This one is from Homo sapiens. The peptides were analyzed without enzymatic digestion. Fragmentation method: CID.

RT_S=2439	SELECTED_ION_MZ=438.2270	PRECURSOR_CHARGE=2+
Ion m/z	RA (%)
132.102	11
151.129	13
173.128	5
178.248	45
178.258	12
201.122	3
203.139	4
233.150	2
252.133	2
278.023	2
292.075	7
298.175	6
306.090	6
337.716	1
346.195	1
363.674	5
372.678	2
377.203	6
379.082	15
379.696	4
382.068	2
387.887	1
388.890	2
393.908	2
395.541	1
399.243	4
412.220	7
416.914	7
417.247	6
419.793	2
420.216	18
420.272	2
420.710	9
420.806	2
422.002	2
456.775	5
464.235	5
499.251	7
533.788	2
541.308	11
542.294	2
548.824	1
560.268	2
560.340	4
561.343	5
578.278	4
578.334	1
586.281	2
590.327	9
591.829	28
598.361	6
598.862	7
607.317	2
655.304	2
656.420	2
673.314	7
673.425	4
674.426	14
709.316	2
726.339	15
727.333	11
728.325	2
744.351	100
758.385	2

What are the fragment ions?
132.10 (y1+), 203.14 (y2+), 377.20 (y4+), 464.24 (y5+), 578.28 (y6+), 298.18 (b3+), 412.22 (b4+), 499.25 (b5+), 586.28 (b6+), 673.31 (b7+), 744.35 (b8+), 560.27 (y6-H2O+), 655.30 (b7-H2O+), 726.34 (b8-H2O+)

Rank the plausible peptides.
SPLNSSSAL (confident)

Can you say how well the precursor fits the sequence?
Referenced to the computed m/z of 438.2271, the error is -0.2 ppm.